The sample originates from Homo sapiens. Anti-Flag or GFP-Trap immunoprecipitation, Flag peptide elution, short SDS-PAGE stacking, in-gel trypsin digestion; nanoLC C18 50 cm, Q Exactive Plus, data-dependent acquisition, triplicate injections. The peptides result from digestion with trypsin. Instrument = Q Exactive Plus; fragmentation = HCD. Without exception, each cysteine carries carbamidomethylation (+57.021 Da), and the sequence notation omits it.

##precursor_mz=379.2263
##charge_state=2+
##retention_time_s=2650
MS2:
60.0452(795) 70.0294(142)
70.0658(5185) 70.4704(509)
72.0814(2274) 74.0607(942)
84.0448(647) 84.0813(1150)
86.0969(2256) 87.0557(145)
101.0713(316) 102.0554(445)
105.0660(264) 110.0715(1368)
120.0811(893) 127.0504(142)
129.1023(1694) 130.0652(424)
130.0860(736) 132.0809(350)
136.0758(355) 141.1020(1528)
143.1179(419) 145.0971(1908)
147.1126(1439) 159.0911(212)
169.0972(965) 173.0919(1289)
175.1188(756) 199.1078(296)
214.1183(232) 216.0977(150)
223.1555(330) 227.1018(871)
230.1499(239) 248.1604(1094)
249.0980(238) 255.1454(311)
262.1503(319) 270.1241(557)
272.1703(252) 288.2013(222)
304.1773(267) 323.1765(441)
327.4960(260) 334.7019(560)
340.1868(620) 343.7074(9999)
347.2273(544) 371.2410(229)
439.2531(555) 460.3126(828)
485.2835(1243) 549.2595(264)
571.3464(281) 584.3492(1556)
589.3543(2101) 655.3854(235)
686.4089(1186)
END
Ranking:
#1 APELVTK	99%
Mods: none | Molecular formula: C34H60N8O11 | Error: -0.1 ppm | Explained intensity: 69% | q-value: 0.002 | From protein: Unconventional myosin-XVIIIa (MYO18A, Q92614) | Species: Homo sapiens | Residues whose order the peaks leave open: none
Annotation: y1 +K (147.1126), y2 +T (248.1604), y3 +V (347.2273), y4 +L (460.3126), y5 +E (589.3543), y6 +P (686.4089), y6^2 (343.7074), b2 +AP (169.0972), y1-H2O (129.1023), y1-NH3 (130.0860), y2-H2O (230.1499), y5-H2O (571.3464), y6-H2O^2 (334.7019), a2 (141.1020), internal-PE-CO (199.1078), internal-PE (227.1018), internal-PEL (340.1868), internal-PELV (439.2531), imm P (70.0658), imm V (72.0814), imm T (74.0607), imm E-H2O (84.0448), imm K-NH3 (84.0813), imm L/I (86.0969), imm E (102.0554)